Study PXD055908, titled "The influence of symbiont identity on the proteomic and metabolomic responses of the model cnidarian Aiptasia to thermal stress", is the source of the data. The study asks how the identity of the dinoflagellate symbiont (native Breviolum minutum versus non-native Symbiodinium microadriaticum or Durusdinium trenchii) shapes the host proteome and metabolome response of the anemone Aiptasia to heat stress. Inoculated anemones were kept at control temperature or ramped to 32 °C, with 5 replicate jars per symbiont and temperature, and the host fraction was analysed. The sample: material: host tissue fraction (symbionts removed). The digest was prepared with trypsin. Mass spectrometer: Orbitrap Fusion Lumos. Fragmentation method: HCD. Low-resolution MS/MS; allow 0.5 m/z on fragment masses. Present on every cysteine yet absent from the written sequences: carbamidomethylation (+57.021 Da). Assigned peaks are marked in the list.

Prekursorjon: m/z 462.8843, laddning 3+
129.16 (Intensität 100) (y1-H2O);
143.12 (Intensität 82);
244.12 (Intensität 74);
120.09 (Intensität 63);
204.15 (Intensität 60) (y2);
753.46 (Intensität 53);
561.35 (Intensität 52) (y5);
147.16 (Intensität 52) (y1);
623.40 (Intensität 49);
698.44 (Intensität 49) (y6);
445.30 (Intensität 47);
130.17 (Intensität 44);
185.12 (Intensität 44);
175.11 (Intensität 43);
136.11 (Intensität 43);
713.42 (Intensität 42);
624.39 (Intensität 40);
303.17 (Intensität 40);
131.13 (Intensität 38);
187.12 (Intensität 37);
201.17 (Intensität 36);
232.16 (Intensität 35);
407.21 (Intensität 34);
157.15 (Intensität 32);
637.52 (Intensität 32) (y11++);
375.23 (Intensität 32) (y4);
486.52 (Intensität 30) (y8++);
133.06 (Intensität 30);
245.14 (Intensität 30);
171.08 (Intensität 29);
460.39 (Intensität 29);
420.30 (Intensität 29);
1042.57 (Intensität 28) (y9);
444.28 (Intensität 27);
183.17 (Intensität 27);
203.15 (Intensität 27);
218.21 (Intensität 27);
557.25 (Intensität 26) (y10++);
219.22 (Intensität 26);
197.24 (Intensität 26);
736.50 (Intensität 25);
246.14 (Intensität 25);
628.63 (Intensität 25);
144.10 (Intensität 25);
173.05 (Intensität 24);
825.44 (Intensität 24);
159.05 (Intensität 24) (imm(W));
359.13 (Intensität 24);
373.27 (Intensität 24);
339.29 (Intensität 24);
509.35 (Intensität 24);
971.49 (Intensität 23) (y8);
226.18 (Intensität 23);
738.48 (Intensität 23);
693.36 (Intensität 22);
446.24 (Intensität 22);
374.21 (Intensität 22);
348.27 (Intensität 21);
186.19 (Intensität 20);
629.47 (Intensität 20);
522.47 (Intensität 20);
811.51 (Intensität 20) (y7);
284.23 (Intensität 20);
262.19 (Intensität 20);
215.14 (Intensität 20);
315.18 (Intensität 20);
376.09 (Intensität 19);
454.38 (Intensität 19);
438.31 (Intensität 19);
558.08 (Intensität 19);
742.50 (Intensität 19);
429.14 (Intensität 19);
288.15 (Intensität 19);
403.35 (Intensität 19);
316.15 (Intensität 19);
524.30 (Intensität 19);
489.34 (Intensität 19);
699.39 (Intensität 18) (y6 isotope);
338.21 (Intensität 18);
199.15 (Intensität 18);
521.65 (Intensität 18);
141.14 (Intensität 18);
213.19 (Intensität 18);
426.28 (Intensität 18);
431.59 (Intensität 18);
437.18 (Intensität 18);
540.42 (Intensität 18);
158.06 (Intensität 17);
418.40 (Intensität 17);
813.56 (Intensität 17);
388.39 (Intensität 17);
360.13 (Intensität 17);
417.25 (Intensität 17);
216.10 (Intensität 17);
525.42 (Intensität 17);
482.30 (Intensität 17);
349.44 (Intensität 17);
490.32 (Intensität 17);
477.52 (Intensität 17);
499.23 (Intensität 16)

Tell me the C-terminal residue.
Lysine, written K.

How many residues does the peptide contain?
12 residues.

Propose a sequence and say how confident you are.
ICAACLHWGNGK
P(correct): 99%

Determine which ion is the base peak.
Peak at m/z 129.16, assigned y1-H2O: the last residue (K), charge 1+ after loss of water.

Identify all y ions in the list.
y1, y2, y4, y5, y6, y7, y8, y9, y10 and y11.

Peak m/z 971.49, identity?
What appears at m/z 971.49 is y8, namely the last 8 residues (CLHWGNGK), charge 1+.